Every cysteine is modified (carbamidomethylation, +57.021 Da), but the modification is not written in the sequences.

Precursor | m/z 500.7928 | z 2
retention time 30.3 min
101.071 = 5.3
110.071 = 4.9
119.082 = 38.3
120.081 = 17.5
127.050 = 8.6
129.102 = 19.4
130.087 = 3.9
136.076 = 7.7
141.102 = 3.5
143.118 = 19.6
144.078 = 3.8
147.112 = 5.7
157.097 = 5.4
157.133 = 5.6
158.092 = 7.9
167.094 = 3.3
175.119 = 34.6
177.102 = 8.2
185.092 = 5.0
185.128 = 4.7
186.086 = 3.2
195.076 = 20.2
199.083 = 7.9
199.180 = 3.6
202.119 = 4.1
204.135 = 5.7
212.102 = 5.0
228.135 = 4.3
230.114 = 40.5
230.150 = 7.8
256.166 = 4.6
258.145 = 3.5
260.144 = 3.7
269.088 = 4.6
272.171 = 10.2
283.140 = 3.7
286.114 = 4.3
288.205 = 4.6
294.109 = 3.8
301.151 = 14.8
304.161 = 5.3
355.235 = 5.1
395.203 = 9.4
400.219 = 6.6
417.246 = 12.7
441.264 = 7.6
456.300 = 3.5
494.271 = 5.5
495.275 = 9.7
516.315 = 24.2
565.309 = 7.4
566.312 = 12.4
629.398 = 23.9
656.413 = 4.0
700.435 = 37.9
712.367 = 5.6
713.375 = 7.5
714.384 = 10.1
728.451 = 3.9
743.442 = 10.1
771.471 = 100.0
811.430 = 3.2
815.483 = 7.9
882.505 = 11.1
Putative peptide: TQAALVLER
Match confidence: very high
Modified residues: none | Molecular formula: C43H77N13O14 | Calculated mass: 999.5713 Da | Backbone bonds with an ion: 7 of 8 | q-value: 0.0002 | Protein: Formimidoyltransferase-cyclodeaminase (FTCD, F6RXZ6) | Species: Equus caballus | Precursor neutral mass: 999.571 Da | Order not shown by the fragments: T1-Q2
Peak labels:
- 175.12: y1
- 304.16: y2
- 417.25: y3
- 516.32: y4
- 629.40: y5
- 700.44: y6
- 771.47: y7
- 230.11: b2
- 301.15: b3
- 158.09: y1-NH3
- 400.22: y3-NH3
- 882.51: y8-NH3
- 441.26: y8-H2O++
- 212.10: b2-H2O
- 283.14: b3-H2O
- 202.12: a2
- 157.13: internal AL-CO
- 185.13: internal AL
- 256.17: internal AAL
- 355.24: internal AALV
- 101.07: imm(Q)

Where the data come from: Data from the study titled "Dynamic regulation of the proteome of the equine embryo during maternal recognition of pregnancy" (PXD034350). The sample was taken from Equus caballus. The study examines how the proteome and transcriptome of the equine embryo change during maternal recognition of pregnancy. Embryos were collected by uterine flushing from mares on days 10 to 13 after ovulation, and proteins were compared mainly between small (≤5 mm) and large (≥7 mm) embryos. Experimental condition: material: embryo (conceptus). The proteins underwent trypsin digestion. The instrument was Q Exactive HF, and the fragmentation method was HCD.